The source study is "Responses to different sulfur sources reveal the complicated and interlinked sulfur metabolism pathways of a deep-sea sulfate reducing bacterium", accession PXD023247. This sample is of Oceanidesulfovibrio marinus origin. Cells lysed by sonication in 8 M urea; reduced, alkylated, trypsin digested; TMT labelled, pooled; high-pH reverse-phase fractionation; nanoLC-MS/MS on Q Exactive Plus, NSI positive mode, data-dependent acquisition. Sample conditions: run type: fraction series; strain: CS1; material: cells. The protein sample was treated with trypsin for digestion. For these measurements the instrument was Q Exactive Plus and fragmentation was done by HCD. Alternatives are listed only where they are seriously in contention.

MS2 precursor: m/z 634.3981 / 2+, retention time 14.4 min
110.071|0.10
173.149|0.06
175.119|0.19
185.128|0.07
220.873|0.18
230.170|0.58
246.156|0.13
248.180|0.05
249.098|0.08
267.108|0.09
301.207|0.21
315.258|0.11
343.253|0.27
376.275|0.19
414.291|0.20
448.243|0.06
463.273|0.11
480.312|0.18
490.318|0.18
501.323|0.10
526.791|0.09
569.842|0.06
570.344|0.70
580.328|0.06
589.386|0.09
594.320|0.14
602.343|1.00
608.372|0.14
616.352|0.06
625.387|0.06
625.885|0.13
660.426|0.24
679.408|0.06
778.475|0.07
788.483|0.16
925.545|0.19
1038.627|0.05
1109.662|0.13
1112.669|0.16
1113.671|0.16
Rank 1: (+229.16)-LHQAVNK(+229.16) (prob. 99%)
Elemental formula: C51[13C]8H100N14[15N]2O14
Calculated mass: 1266.7814 Da
Error: +0.2 ppm
Intensity explained: 42%
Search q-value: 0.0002
Protein match: Small ribosomal subunit protein bS20 (rpsT, A0A6P1ZMC0)
Species: Oceanidesulfovibrio marinus
Observed mass: 1266.782 Da
Fragment ions: 230.17 = intact tag | 343.25 = b1 | 660.43 = y4 | 925.55 = y6 | 376.28 = y1 | 480.31 = b2 | 490.32 = y2 | 788.48 = y5 | 608.37 = b3 | 625.89 = precursor-17(2+) | 315.26 = a1 | 463.27 = y6(2+) | 110.07 = imm H | 589.39 = y3 | 778.48 = b5 | 679.41 = b4 | 625.39 = precursor-18(2+)